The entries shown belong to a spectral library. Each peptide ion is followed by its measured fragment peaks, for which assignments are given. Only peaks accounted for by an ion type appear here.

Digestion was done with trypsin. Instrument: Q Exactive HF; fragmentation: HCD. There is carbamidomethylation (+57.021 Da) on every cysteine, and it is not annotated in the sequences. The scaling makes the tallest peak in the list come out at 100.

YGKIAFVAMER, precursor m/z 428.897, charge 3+
104.053 ... 5 <immonium M>
112.087 ... 3 <immonium R-NH3>
120.081 ... 47 <immonium F>
136.076 ... 53 <immonium Y>
143.118 ... 3 <internal VA-CO>
158.093 ... 5 <y1-NH3>
171.114 ... 3 <internal VA>
175.091 ... 11 <internal AM-CO>
175.119 ... 40 <y1>
185.129 ... 4 <internal IA>
186.124 ... 12 <internal GK>
203.086 ... 7 <internal AM>
221.093 ... 3 <b2>
233.097 ... 3 <internal ME-CO>
261.089 ... 5 <internal ME>
287.136 ... 11 <y2-NH3>
318.183 ... 4 <internal AFV>
332.199 ... 3 <internal IAF>
349.187 ... 7 <b3>
370.247 ... 4 <internal GKIA>
418.176 ... 6 <y3-NH3>
435.203 ... 42 <y3>
444.258 ... 6 <b4-H2O>
462.268 ... 5 <b4>
489.216 ... 6 <y4-NH3>
505.315 ... 3 <a5>
506.240 ... 100 <y4>
533.308 ... 9 <b5>
605.309 ... 22 <y5>
652.384 ... 4 <a6>
680.377 ... 19 <b6>
752.375 ... 4 <y6>
823.422 ... 8 <y7>
936.497 ... 3 <y8>
Probability correct: 99%

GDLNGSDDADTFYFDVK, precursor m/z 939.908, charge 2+
136.076 ... 59 <immonium Y>
246.181 ... 100 <y2>
286.141 ... 75 <b3>
361.210 ... 62 <y3>
508.276 ... 93 <y4>
671.336 ... 71 <y5>
818.412 ... 71 <y6>
919.460 ... 100 <y7>
1034.490 ... 86 <y8>
1105.530 ... 75 <y9>
1479.607 ... 71 <y13>
Probability correct: 99%

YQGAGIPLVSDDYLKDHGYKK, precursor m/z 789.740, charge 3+
183.150 ... 42 <internal IP-CO>
186.088 ... 26 <internal QG>
211.145 ... 72 <internal IP>
275.103 ... 32 <b2-NH3>
275.209 ... 16 <y2>
279.099 ... 17 <internal DY>
292.130 ... 65 <b2>
299.174 ... 13 <internal GAGI>
310.213 ... 25 <internal PLV>
349.152 ... 33 <b3>
438.272 ... 8 <y3>
495.293 ... 21 <y4>
512.274 ... 13 <internal PLVSD>
627.301 ... 17 <internal PLVSDD>
632.354 ... 50 <y5>
729.373 ... 9 <y6-H2O>
734.860 ... 9 <y12^2>
747.383 ... 18 <y6>
784.395 ... 22 <y13^2>
875.474 ... 19 <y7>
880.456 ... 25 <y15-H2O^2>
889.464 ... 100 <y15^2>
988.566 ... 12 <y8>
1038.539 ... 14 <y19^2>
1151.615 ... 16 <y9>
1266.650 ... 18 <y10>
1381.678 ... 14 <y11>
1468.714 ... 57 <y12>
1567.781 ... 23 <y13>
1777.927 ... 51 <y15>
Probability correct: 99%

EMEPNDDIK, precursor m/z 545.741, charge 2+
84.045 ... 32 <immonium E-H2O>
84.082 ... 19 <immonium K-NH3>
86.097 ... 18 <immonium L/I>
87.056 ... 7 <immonium N>
102.056 ... 100 <a1>
104.054 ... 10 <immonium M>
129.103 ... 30 <y1-H2O>
130.087 ... 15 <y1-NH3>
147.113 ... 41 <y1>
212.104 ... 16 <internal PN>
230.078 ... 8 <internal ND>
233.096 ... 70 <a2>
243.081 ... 33 <b2-H2O>
260.198 ... 56 <y2>
261.091 ... 23 <b2>
327.131 ... 14 <internal PND>
345.105 ... 14 <internal NDD>
351.178 ... 28 <y6^2>
375.226 ... 13 <y3>
442.158 ... 84 <internal PNDD>
490.253 ... 13 <y4>
555.242 ... 13 <internal PNDDI>
587.267 ... 8 <y5-NH3>
604.298 ... 23 <y5>
701.349 ... 100 <y6>
812.383 ... 19 <y7-H2O>
830.394 ... 10 <y7>
Probability correct: 99%

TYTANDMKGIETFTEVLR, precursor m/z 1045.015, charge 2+
173.092 ... 6 <internal TA>
175.120 ... 13 <y1>
230.078 ... 4 <internal ND>
237.124 ... 31 <a2>
260.143 ... 2 <internal MK>
265.119 ... 22 <b2>
287.135 ... 2 <internal TAN>
288.203 ... 2 <y2>
301.115 ... 8 <internal AND>
348.155 ... 15 <b3-H2O>
366.167 ... 10 <b3>
375.171 ... 2 <internal DMK>
387.272 ... 9 <y3>
402.161 ... 18 <internal TAND>
419.193 ... 8 <b4-H2O>
617.364 ... 8 <y5>
646.872 ... 3 <y11^2>
648.262 ... 6 <b6-H2O>
649.251 ... 3 <b6-NH3>
666.277 ... 8 <b6>
712.378 ... 2 <y12^2>
764.438 ... 7 <y6>
769.911 ... 2 <y13^2>
826.915 ... 4 <y14^2>
862.432 ... 2 <y15^2>
865.481 ... 20 <y7>
912.967 ... 9 <y16^2>
982.438 ... 7 <b9>
994.520 ... 30 <y8>
1036.024 ... 3 <parent-H2O^2>
1036.512 ... 10 <parent-NH3^2>
1095.503 ... 2 <b10>
1107.606 ... 15 <y9>
1164.627 ... 100 <y10>
1292.727 ... 34 <y11>
1423.756 ... 21 <y12>
1521.778 ... 2 <y13-NH3>
1538.776 ... 15 <y13>
1635.815 ... 3 <y14-NH3>
1652.826 ... 12 <y14>
1723.867 ... 8 <y15>
1824.917 ... 3 <y16>
Probability correct: 99%

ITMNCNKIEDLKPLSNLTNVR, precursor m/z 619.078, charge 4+
175.120 ... 7 <y1>
183.150 ... 23 <internal PL-CO>
187.145 ... 21 <a2>
197.129 ... 6 <b2-H2O>
205.102 ... 11 <internal TM-CO>
211.145 ... 10 <internal PL>
215.140 ... 12 <b2>
233.096 ... 3 <internal TM>
242.187 ... 5 <internal KI>
245.078 ... 2 <internal ED>
275.081 ... 3 <internal NC>
298.178 ... 2 <internal PLS>
358.160 ... 6 <internal IED>
388.231 ... 6 <y3>
412.221 ... 2 <internal PLSN>
489.279 ... 16 <y4>
498.288 ... 3 <y9-H2O^2>
507.290 ... 14 <y9^2>
571.342 ... 2 <y10^2>
602.364 ... 7 <y5>
716.411 ... 6 <y6>
803.441 ... 36 <y7>
862.386 ... 3 <b7>
916.520 ... 15 <y8>
996.554 ... 7 <y9-NH3>
1013.577 ... 100 <y9>
1219.546 ... 3 <b10>
Probability correct: 99%